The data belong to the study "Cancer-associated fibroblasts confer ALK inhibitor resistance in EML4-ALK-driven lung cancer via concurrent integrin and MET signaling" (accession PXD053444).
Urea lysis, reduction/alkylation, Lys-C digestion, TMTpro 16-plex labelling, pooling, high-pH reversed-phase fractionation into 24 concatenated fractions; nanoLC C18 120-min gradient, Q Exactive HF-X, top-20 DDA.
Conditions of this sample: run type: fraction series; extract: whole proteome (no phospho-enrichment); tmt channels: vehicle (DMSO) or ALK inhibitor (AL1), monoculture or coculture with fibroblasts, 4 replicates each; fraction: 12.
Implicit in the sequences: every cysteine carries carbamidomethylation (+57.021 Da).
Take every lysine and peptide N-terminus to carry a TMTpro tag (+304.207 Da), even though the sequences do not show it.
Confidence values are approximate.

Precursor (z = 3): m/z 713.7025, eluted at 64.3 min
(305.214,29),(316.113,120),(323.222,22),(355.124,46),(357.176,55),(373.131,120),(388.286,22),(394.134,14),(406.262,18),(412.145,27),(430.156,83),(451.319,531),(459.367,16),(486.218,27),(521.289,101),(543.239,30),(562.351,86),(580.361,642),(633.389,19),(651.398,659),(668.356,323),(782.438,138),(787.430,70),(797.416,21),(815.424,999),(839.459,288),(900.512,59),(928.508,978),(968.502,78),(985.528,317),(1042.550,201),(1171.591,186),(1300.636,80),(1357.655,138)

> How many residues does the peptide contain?
It has 14 residues.

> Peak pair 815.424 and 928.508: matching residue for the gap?
The residue mass of leucine or isoleucine (L/I) is 113.084, which matches the gap of 113.084.

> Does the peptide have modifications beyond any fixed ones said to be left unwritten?
None to report.

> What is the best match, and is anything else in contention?
TDFFIGGEEGMAEK (confidence 99%)

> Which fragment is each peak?
- y1 +K, 451.319
- y2 +E, 580.361
- y3 +A, 651.398
- y4 +M, 782.438
- y5 +G, 839.459
- y6 +E, 968.502
- b1 +T, 406.262
- b2 +D, 521.289
- b3 +F, 668.356
- b4 +F, 815.424
- b5 +I, 928.508
- b6 +G, 985.528
- b7 +G, 1042.550
- b8 +E, 1171.591
- b9 +E, 1300.636
- b10 +G, 1357.655
- y2-18, 562.351
- y3-18, 633.389
- b4-18, 797.416
- a4, 787.430
- a5, 900.512
- internal GEE, 316.113
- internal IGGE, 357.176
- intact tag, 305.214

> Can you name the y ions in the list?
y1, y2, y3, y4, y5 and y6.

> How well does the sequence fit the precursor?
The mass error is +0.3 ppm, as the calculated m/z is 713.7023.

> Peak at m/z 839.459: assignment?
That's y5 at m/z 839.459, in other words the last 5 residues (GMAEK), charge 1+.